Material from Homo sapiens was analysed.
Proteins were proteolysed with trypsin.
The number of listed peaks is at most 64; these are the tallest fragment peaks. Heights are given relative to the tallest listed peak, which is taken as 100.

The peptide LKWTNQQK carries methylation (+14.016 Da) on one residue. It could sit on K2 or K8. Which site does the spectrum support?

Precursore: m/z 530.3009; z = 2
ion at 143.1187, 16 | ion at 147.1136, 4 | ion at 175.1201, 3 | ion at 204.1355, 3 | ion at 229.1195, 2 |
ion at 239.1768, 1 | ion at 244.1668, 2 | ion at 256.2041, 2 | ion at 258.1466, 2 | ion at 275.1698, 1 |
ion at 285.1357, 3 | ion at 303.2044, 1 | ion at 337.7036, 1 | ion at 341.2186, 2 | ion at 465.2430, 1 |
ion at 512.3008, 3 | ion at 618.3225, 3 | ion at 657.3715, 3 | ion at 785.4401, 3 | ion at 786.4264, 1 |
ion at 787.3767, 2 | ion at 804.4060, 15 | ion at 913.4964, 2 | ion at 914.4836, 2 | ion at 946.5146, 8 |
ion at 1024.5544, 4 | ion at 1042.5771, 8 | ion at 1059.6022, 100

It is K2, and not K8, that fits y1 at 147.1136, b5 at 657.3715 and y6 at 804.4060. The modified site is K2, giving LK(+14.02)WTNQQK.

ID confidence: 90%
Fragment assignments: 147.1136 y1, 239.1768 b2-17, 256.2041 b2, 258.1466 y2-17, 275.1698 y2, 465.2430 y7-17^2, 618.3225 y5, 657.3715 b5, 785.4401 b6, 787.3767 y6-17, 804.4060 y6, 913.4964 b7, 946.5146 y7, 1059.6022 parent